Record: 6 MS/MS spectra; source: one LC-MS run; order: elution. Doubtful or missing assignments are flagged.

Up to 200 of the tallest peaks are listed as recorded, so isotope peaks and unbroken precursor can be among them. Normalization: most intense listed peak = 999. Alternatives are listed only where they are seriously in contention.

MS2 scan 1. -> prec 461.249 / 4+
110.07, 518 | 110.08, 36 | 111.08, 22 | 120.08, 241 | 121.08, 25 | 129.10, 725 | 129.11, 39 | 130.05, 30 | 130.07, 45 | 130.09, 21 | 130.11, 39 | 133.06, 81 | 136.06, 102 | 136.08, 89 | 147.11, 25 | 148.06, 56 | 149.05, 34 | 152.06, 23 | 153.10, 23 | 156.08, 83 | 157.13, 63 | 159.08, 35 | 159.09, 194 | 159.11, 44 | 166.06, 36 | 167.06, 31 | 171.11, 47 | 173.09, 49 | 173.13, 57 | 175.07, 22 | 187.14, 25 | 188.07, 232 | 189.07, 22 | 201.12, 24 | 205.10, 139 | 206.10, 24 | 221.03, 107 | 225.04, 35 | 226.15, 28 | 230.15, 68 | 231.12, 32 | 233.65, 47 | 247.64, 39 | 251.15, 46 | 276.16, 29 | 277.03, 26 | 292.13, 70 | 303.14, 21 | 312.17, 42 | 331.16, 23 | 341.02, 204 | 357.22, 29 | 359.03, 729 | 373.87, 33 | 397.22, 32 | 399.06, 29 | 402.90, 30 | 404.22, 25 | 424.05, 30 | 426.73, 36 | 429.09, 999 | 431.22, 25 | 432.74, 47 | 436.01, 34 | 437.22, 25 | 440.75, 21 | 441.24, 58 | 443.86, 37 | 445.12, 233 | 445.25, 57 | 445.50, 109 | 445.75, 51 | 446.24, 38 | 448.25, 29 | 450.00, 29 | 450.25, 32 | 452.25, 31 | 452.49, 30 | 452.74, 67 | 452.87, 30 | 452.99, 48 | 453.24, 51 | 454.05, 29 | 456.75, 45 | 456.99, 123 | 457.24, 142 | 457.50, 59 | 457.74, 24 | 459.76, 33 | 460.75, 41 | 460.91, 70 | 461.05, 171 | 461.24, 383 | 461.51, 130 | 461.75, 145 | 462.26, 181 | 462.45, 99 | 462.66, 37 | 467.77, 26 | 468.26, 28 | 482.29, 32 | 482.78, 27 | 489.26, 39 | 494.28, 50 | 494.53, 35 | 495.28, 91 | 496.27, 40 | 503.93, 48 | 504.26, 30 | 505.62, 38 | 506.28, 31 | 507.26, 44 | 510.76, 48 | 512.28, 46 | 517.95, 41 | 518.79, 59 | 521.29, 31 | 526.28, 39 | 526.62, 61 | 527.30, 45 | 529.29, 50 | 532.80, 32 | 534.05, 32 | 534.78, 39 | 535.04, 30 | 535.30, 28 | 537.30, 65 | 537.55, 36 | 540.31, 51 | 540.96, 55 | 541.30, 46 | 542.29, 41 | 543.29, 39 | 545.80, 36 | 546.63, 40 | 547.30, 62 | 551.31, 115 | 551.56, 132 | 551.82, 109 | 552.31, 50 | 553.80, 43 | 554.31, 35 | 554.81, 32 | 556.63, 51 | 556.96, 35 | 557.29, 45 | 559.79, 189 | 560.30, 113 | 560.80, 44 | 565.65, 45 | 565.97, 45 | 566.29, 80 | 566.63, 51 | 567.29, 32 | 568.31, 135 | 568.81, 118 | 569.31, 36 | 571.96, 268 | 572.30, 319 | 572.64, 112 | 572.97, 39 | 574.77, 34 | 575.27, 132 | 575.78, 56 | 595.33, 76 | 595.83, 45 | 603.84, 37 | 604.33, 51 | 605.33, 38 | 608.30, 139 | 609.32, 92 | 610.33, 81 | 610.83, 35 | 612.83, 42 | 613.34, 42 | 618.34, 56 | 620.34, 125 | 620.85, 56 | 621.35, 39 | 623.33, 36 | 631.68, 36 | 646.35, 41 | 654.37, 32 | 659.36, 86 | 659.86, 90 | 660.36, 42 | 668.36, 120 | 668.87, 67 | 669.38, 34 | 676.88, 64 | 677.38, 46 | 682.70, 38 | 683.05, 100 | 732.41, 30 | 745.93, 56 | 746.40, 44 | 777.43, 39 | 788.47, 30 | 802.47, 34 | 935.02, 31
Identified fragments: y1+ (205.10), y2+ (292.13), y4+ (507.26), y5+ (608.30), y14+++ (526.28), y15+++ (571.96), b7++ (467.77), b10++ (568.31), b12++ (668.36), b13++ (732.41), b15+++ (546.63), b6-NH3+ (802.47), b10-NH3++ (559.79), b12-H2O++ (659.36), b12-NH3++ (659.86), precursor-H2O++++ (456.75), precursor-NH3++++ (456.99), internal TKSS (404.22), H immonium (110.07), R immonium (129.11), W immonium (159.09), H immonium isotope (111.08), y1+ isotope (206.10), precursor-NH3++++ isotope (457.24), b10-NH3++ isotope (560.30), b10-NH3++ 2nd isotope (560.80), b10++ isotope (568.81), b10++ 2nd isotope (569.31), y15+++ isotope (572.30), y15+++ 2nd isotope (572.64), y15+++ 3rd isotope (572.97), b12-NH3++ isotope (660.36)
Proposed sequence: KHLRQRDGSGVTKSSW (probable)
Formula: C78H128N28O24; Calculated mass: 1840.9656 Da; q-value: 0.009

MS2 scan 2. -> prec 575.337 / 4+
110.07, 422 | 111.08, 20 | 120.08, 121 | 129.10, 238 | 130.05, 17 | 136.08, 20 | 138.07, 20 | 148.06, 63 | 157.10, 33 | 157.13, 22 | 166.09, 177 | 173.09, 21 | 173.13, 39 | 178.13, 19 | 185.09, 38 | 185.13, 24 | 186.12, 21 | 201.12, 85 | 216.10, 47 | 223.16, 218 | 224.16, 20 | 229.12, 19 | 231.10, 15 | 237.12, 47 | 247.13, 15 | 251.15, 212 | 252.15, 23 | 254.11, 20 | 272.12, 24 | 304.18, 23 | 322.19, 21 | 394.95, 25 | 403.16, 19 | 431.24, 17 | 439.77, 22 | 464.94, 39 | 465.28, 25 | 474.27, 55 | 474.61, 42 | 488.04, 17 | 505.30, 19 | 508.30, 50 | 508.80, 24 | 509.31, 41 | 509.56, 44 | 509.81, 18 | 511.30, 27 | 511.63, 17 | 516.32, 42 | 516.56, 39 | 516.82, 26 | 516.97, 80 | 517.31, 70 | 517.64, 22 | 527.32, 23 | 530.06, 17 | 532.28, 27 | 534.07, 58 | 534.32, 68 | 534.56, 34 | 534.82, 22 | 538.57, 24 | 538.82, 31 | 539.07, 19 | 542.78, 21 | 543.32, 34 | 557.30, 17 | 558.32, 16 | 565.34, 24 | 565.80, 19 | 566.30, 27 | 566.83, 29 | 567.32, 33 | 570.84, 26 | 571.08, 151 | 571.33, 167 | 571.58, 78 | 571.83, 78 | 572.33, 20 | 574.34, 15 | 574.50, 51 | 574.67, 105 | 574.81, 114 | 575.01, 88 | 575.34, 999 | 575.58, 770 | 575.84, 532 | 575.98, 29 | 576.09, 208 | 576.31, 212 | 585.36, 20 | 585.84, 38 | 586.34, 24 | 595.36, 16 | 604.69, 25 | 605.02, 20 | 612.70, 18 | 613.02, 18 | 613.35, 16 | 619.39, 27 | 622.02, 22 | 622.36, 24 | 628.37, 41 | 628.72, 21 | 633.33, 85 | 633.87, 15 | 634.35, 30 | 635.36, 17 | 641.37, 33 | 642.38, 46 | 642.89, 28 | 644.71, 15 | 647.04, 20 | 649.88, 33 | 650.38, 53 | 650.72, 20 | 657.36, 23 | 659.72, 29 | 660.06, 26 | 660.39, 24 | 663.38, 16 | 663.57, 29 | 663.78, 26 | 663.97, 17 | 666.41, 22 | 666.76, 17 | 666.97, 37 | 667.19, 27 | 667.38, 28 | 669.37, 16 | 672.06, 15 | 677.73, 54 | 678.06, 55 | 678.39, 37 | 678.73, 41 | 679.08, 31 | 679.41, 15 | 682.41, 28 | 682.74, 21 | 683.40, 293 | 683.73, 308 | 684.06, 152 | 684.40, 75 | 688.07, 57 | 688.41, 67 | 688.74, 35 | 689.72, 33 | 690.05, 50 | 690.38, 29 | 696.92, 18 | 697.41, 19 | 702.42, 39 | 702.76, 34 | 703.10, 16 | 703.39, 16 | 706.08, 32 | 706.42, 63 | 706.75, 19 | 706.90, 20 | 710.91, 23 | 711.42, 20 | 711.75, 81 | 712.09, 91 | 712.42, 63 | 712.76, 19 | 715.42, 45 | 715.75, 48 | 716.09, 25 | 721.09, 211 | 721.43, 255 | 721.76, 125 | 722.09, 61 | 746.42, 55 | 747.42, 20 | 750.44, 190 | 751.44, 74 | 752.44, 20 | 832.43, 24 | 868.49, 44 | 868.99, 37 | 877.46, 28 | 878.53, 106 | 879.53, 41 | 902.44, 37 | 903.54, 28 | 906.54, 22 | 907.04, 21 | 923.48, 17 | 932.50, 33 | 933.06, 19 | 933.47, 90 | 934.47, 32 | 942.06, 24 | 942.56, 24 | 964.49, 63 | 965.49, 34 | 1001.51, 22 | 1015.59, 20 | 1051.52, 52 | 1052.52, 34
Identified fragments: y1+ (166.09), y2+ (237.12), y5+ (619.39), y6+ (750.44), y7+ (878.53), y7++ (439.77), y8+ (1015.59), y8++ (508.30), y14++ (868.49), y15+++ (622.02), y16+++ (659.72), y17+++ (683.40), y18+++ (721.09), b2+ (251.15), b3+ (322.19), b10++ (585.36), b11++ (642.38), b12++ (710.91), b12+++ (474.27), b13+++ (516.97), b16+++ (650.38), b17+++ (688.07), b18+++ (711.75), b3-H2O+ (304.18), b11-NH3++ (633.87), a2+ (223.16), precursor-H2O++++ (570.84), precursor-NH3++++ (571.08), precursor++++ (575.34), internal LA-CO (157.13), internal LA (185.13), internal GK (186.12), H immonium (110.07), F immonium (120.08), H immonium isotope (111.08), a2+ isotope (224.16), b2+ isotope (252.15), b12+++ isotope (474.61), y8++ isotope (508.80), b13+++ isotope (517.31), b13+++ 2nd isotope (517.64), precursor-NH3++++ isotope (571.33), precursor-NH3++++ 2nd isotope (571.58), precursor-NH3++++ 3rd isotope (571.83), y15+++ isotope (622.36), b11++ isotope (642.89), b16+++ isotope (650.72), y16+++ isotope (660.06), y16+++ 2nd isotope (660.39), y17+++ isotope (683.73), y17+++ 2nd isotope (684.06), y17+++ 3rd isotope (684.40), b17+++ isotope (688.41), b17+++ 2nd isotope (688.74), b18+++ isotope (712.09), b18+++ 2nd isotope (712.42), b18+++ 3rd isotope (712.76), y18+++ isotope (721.43), y18+++ 2nd isotope (721.76), y18+++ 3rd isotope (722.09), y6+ isotope (751.44), y6+ 2nd isotope (752.44), y14++ isotope (868.99), y7+ isotope (879.53)
Proposed sequence: HLALKHRQGKNHKMRIIAF (secure)
Formula: C103H172N36O22S; Calculated mass: 2297.3168 Da; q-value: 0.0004

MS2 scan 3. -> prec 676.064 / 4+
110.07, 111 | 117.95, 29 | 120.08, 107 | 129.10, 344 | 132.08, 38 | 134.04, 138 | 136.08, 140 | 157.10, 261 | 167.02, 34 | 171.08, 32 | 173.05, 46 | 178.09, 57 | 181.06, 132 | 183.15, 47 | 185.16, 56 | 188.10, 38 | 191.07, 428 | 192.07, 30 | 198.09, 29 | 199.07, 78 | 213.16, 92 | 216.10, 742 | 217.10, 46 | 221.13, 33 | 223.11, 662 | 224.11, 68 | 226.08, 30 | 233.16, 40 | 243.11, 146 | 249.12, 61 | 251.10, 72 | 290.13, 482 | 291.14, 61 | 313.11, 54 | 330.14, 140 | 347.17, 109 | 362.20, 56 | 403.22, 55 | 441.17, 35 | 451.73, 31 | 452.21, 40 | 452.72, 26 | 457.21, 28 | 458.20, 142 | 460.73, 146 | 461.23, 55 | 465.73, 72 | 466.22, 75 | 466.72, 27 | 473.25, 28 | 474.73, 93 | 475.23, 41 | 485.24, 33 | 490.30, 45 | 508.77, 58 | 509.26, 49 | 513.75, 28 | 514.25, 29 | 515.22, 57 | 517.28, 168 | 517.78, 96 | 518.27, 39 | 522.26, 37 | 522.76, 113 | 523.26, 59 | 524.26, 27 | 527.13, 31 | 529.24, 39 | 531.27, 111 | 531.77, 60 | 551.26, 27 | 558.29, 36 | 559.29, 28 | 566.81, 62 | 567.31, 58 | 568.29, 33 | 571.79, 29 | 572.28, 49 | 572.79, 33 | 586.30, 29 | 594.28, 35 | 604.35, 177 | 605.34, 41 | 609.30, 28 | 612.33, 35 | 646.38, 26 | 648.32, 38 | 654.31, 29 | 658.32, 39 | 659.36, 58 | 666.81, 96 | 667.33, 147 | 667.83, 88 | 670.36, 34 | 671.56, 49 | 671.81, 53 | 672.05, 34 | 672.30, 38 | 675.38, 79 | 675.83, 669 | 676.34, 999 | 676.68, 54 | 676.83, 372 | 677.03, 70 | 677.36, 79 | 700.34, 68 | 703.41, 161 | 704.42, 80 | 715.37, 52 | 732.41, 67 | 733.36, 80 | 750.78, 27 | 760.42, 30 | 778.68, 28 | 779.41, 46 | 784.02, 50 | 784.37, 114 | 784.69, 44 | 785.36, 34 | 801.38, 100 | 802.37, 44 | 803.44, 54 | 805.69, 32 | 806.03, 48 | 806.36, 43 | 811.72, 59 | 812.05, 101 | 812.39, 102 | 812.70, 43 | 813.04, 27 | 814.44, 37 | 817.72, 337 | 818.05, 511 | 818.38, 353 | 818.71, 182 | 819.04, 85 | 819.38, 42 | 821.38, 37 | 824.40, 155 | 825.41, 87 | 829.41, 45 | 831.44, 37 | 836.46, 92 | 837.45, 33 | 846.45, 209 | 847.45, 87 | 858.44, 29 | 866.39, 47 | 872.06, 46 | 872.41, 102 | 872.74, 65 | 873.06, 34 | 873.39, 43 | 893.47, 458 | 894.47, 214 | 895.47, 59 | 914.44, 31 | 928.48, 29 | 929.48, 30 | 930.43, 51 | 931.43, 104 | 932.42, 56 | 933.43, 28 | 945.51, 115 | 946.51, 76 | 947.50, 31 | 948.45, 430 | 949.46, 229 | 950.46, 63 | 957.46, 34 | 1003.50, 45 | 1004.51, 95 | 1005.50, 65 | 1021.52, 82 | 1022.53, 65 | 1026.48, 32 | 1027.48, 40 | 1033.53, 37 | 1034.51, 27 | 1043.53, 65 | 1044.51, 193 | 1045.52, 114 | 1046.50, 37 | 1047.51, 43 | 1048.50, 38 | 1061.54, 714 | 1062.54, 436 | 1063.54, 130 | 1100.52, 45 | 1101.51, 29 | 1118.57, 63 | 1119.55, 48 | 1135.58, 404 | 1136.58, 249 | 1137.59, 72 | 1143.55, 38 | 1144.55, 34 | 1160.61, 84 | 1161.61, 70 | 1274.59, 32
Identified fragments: no assignments
Proposed sequence: no peptide assigned
Seems to contain ions of: SQNQGGKTFIVGD (2+), giving y1+ (134.04), y2+ (191.07), b2+ (216.10), y3+ (290.13), b3+ (330.14), y4+ (403.22), b4+ (458.20), b5+ (515.22), b7+ (700.34), b8+ (801.38), y9+ (893.47), b9+ (948.45), b10+ (1061.54), y11+ (1135.58), b11+ (1160.61)

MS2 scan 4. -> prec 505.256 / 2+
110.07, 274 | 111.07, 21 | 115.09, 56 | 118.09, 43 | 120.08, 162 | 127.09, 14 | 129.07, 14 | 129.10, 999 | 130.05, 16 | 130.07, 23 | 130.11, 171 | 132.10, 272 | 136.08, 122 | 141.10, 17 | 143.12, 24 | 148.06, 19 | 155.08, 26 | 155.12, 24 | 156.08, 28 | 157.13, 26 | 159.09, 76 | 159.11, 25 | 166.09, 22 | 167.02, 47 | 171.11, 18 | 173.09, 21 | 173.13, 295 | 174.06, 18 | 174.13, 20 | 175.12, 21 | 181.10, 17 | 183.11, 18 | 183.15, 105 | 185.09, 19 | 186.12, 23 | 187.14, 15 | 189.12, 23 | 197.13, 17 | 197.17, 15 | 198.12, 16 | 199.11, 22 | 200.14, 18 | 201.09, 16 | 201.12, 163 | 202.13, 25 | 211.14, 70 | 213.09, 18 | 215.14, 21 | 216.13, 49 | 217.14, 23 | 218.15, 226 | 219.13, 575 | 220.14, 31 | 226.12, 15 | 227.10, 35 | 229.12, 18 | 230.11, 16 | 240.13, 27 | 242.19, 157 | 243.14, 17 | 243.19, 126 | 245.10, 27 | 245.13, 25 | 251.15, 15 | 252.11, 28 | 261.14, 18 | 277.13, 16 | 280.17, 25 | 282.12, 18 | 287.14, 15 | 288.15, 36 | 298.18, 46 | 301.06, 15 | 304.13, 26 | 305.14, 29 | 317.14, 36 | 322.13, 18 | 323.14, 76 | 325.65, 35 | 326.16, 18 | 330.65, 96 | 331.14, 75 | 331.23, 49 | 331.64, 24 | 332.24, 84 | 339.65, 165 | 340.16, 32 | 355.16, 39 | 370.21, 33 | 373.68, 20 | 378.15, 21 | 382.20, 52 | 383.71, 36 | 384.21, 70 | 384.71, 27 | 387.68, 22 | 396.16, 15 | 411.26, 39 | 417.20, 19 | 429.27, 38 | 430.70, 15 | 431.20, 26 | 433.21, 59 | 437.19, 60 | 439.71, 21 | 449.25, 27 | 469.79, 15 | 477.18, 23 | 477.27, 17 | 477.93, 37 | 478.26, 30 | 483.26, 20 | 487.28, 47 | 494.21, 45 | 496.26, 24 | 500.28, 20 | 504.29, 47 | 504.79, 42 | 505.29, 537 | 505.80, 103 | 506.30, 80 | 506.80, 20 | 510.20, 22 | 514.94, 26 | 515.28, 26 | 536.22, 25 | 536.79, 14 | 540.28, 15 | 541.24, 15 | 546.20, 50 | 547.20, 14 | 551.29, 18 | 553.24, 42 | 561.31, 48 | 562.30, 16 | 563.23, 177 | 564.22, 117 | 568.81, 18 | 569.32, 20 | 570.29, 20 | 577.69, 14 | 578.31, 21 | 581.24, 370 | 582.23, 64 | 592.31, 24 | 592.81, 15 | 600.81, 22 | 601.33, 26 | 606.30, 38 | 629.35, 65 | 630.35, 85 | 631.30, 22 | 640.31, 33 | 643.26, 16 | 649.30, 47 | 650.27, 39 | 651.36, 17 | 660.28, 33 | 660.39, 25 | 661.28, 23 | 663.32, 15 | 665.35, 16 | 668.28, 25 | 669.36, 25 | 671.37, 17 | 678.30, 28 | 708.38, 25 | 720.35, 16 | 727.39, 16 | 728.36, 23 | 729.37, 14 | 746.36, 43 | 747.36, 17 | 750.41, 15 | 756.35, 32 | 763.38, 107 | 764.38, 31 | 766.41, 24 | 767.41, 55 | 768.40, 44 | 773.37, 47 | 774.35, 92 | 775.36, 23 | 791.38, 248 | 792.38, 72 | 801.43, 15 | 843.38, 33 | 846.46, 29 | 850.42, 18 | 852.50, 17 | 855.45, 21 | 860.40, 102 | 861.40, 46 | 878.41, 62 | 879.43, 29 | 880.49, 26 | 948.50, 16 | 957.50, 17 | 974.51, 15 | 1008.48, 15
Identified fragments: y1+ (132.10), y2+ (219.13), y4+ (429.27), b3+ (323.14), b4+ (437.19), b5+ (494.21), b6+ (581.24), b7+ (678.30), b7++ (339.65), b8+ (791.38), b9+ (878.41), b9++ (439.71), y2-H2O+ (201.12), y4-H2O+ (411.26), y7-H2O+ (669.36), b3-H2O+ (305.14), b5-NH3+ (477.18), b6-H2O+ (563.23), b6-NH3+ (564.22), b6-H2O++ (282.12), b7-H2O+ (660.28), b7-H2O++ (330.65), b7-NH3++ (331.14), b8-H2O+ (773.37), b8-NH3+ (774.35), b8-NH3++ (387.68), b9-H2O+ (860.40), b9-H2O++ (430.70), b9-NH3++ (431.20), a6+ (553.24), a8+ (763.38), a9+ (850.42), precursor-H2O++ (496.26), internal PL-CO (183.15), internal SP (185.09), internal PL (211.14), internal NH (252.11), internal SPL-H2O (280.17), internal SPL (298.18), H immonium (110.07), H immonium isotope (111.07), y2-H2O+ isotope (202.13), y2+ isotope (220.14), b7-NH3++ isotope (331.64), b7++ isotope (340.16), b7-H2O+ isotope (661.28), a8+ isotope (764.38), b8+ isotope (792.38)
Proposed sequence: ANHNGSPLSI (secure)
Formula: C42H68N14O15; Calculated mass: 1008.4989 Da; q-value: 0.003

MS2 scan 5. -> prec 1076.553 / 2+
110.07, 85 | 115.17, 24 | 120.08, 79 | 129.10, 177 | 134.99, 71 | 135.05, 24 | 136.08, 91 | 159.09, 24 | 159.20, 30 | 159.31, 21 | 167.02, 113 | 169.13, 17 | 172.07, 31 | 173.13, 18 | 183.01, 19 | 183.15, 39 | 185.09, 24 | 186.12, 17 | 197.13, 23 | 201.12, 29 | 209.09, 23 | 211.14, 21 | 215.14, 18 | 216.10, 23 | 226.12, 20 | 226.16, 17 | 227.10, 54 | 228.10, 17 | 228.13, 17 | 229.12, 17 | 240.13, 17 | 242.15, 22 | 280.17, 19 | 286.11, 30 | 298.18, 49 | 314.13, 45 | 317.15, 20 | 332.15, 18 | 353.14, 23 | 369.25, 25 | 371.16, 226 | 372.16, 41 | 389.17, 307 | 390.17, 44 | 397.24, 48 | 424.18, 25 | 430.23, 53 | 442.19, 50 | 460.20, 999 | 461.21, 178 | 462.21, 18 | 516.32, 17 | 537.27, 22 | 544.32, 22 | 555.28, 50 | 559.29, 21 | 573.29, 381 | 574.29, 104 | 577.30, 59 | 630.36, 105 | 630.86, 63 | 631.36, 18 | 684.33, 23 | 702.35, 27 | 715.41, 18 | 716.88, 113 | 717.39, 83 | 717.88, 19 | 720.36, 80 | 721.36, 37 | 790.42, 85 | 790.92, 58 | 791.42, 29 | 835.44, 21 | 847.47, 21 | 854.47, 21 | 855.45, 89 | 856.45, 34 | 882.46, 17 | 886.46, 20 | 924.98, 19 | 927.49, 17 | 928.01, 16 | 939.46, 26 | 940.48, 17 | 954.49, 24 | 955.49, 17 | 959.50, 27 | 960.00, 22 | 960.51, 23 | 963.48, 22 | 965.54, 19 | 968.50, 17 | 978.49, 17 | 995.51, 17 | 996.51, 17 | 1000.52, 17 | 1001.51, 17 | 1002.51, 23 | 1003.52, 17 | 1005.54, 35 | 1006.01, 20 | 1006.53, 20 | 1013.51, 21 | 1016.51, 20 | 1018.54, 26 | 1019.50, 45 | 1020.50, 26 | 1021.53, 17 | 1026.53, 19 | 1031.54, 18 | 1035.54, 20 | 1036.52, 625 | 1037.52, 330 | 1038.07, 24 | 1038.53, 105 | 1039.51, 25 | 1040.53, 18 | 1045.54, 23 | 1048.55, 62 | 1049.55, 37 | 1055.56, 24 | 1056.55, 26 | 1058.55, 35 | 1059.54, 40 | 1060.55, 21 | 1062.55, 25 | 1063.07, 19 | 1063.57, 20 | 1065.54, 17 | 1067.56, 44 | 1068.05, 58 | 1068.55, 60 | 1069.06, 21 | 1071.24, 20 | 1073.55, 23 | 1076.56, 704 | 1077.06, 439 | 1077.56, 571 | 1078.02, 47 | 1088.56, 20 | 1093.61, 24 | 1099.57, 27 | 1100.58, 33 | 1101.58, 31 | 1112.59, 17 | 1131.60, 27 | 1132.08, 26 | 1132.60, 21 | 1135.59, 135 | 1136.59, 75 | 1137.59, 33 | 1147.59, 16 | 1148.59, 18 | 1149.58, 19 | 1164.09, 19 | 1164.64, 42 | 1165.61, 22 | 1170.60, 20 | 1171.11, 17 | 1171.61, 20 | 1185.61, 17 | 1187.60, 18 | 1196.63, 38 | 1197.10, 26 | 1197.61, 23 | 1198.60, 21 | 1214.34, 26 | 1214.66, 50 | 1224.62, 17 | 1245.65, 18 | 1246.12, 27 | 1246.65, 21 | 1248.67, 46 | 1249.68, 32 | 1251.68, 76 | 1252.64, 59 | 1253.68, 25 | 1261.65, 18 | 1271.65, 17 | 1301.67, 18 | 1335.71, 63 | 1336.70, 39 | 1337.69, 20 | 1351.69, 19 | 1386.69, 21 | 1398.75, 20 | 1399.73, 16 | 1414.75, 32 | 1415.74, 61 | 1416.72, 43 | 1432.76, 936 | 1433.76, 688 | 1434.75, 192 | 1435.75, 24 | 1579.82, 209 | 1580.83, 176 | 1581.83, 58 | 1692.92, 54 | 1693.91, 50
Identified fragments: y9+ (939.46), y10+ (1036.52), y11+ (1135.59), y12+ (1248.67), y13+ (1335.71), y14+ (1432.76), y14++ (716.88), y15+ (1579.82), y15++ (790.42), y16+ (1692.92), b4+ (389.17), b5+ (460.20), b6+ (573.29), b7+ (720.36), y10-NH3+ (1019.50), y11-H2O++ (559.29), y14-H2O+ (1414.75), y14-NH3+ (1415.74), y20-NH3++ (996.51), b2-H2O+ (227.10), b3-H2O+ (314.13), b4-H2O+ (371.16), b5-H2O+ (442.19), b6-H2O+ (555.28), b7-H2O+ (702.35), precursor-NH3++ (1068.05), internal VP-CO (169.13), internal SL-CO (173.13), internal PS (185.09), internal VP (197.13), internal SL (201.12), internal SGA (216.10), internal GAL (242.15), internal PSL-H2O (280.17), internal PSL (298.18), internal TSGA (317.15), internal PSLV (397.24), F immonium (120.08), Y immonium (136.08), b4-H2O+ isotope (372.16), b4+ isotope (390.17), b5+ isotope (461.21), b5+ 2nd isotope (462.21), b6+ isotope (574.29), y14++ isotope (717.39), y14++ 2nd isotope (717.88), b7+ isotope (721.36), y15++ isotope (790.92), y15++ 2nd isotope (791.42), y10-NH3+ isotope (1020.50), y10+ isotope (1037.52), y10+ 2nd isotope (1038.53), precursor-NH3++ isotope (1068.55), precursor-NH3++ 2nd isotope (1069.06), y11+ isotope (1136.59), y11+ 2nd isotope (1137.59), y12+ isotope (1249.68), y13+ isotope (1336.70), y14+ isotope (1433.76), y14+ 2nd isotope (1434.75), y14+ 3rd isotope (1435.75), y15+ isotope (1580.83), y15+ 2nd isotope (1581.83)
Proposed sequence: (ac)-TTSGALFPSLVPGSRGASNKY (secure)
Formula: C95H150N26O31; Calculated mass: 2151.0960 Da; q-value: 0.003

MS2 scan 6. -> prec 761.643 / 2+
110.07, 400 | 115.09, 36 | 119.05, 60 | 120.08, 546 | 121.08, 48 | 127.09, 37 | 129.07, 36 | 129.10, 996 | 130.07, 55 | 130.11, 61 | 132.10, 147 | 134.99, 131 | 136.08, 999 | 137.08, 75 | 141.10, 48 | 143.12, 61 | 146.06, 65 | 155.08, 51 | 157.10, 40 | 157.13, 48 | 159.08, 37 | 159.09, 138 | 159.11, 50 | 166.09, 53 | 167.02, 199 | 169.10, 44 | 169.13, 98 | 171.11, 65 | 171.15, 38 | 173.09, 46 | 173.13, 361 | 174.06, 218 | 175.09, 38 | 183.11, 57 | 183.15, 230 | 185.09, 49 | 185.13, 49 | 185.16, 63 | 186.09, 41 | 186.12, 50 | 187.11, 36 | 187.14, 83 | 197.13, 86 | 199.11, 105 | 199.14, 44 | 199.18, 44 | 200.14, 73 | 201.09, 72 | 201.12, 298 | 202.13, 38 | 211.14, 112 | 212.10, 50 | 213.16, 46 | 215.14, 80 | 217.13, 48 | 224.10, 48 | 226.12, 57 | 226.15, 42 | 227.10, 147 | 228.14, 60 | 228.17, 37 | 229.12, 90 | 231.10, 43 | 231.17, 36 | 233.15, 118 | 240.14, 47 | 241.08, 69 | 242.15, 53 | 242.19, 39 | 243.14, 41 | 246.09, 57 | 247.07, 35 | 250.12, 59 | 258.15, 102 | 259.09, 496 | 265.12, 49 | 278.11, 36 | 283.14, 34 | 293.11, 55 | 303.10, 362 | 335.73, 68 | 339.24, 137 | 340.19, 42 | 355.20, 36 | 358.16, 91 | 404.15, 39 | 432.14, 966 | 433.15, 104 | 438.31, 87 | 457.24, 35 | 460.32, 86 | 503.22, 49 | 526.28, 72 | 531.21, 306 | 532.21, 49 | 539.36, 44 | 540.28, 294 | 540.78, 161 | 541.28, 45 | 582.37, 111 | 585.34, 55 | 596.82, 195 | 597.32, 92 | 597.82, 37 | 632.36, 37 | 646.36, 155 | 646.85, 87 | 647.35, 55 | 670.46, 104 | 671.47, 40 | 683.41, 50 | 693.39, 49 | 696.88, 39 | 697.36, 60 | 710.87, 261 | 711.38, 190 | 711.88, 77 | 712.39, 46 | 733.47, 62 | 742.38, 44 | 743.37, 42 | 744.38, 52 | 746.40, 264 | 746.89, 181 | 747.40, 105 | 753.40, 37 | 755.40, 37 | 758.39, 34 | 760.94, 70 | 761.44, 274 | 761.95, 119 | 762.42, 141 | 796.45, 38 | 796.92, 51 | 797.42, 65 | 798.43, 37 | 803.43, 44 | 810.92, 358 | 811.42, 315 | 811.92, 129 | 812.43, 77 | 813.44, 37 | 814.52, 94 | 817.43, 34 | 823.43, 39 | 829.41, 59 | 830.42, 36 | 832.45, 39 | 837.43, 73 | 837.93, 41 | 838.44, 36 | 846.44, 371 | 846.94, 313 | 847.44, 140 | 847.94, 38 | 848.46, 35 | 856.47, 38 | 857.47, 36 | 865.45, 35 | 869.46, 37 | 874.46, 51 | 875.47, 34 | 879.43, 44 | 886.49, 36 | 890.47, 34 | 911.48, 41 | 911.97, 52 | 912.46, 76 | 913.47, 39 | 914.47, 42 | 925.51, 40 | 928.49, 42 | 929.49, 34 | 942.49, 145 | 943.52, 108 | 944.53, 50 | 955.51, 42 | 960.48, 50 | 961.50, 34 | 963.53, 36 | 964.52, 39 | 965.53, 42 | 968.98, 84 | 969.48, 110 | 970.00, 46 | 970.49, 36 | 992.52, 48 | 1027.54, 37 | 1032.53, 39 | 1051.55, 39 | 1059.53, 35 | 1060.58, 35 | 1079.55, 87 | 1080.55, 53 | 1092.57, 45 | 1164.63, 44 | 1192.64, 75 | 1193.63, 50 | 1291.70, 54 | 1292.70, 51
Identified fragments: no assignments
Proposed sequence: unknown

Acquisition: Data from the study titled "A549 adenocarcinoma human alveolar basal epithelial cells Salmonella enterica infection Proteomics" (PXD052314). The study covers Escherichia coli and Homo sapiens. The study asks whether proteasome-derived peptides act as antimicrobial defense peptides and how proteasome composition changes during bacterial infection. A549 lung epithelial cells were infected with Salmonella enterica for 1 or 4 hours in triplicate and analysed by whole-cell shotgun proteomics, peptidomics of proteasome-derived peptides (MAPP) and proteasome pull-down proteomics. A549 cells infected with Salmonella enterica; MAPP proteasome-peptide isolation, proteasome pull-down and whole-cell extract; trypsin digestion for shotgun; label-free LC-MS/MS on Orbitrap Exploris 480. The sample: strain: A549; material: cells. No digest: the peptides were measured without adding a protease. Acquired on Orbitrap Exploris 480 with HCD.